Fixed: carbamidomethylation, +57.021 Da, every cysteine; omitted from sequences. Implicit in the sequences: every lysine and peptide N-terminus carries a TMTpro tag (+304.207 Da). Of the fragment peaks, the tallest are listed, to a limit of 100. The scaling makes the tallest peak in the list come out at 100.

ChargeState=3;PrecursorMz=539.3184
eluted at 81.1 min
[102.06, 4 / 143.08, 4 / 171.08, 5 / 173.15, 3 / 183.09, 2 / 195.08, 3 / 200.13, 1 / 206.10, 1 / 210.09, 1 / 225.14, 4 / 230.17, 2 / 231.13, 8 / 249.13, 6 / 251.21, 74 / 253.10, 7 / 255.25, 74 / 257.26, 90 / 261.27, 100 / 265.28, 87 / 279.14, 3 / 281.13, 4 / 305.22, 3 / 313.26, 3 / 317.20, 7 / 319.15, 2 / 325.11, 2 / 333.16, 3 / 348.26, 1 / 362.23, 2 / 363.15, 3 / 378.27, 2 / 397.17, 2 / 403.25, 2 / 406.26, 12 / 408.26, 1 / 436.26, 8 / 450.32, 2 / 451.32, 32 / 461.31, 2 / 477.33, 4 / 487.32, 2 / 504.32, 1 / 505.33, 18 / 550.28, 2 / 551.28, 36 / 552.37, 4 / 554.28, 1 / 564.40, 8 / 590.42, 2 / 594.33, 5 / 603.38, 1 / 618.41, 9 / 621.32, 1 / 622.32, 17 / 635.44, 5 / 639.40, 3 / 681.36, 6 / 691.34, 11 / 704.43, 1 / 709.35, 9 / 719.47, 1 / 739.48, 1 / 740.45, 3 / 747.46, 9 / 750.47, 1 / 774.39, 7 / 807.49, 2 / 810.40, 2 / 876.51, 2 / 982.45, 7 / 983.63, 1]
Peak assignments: y(1) +K = 451.32 | y(2) +T = 552.37 | y(3) +S = 639.40 | y(4) +T = 740.45 | b(1) +T = 406.26 | b(2) +V = 505.33 | b(3) +L = 618.41 | b(4) +E = 747.46 | b(5) +E = 876.51 | b(2)-H2O = 487.32 | a(1) = 378.27 | a(2) = 477.33 | a(3) = 590.42 | Imm-E = 102.06
Matches:
1. TVLEETSTK (0.90)
PTMs: only the fixed ones | Chemical formula: C58[13C]14H124N12[15N]4O24 | Monoisotopic mass: 1614.9325 Da | Explained intensity: 14% | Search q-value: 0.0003 | Protein match: Epidermal growth factor receptor substrate 15 (Eps15, A0A9J7FEH4) | Location: 794-802 | Species: Cricetulus griseus | Observed mass: 1614.933 Da | Stretches of unproven order: none
Another precursor seems to contribute: MDASTGDAIK (3+), giving b(2) = 551.28 | y(2) = 564.40 | b(3) = 622.32 | y(3) = 635.44 | b(4) = 709.35 | y(4) = 750.47 | y(5) = 807.49 | b(5) = 810.40 | b(7) = 982.45

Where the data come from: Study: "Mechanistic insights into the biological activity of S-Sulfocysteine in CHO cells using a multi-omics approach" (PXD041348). Biological source: Cricetulus griseus. Recorded for this sample: run type: fraction series; strain: CHO-K1 GS; material: cells; extract: tryptic peptides, high pH reversed-phase fraction; fraction: fraction 2. The peptides come from proteins digested with trypsin. The experiment used timsTOF Pro as its mass spectrometer.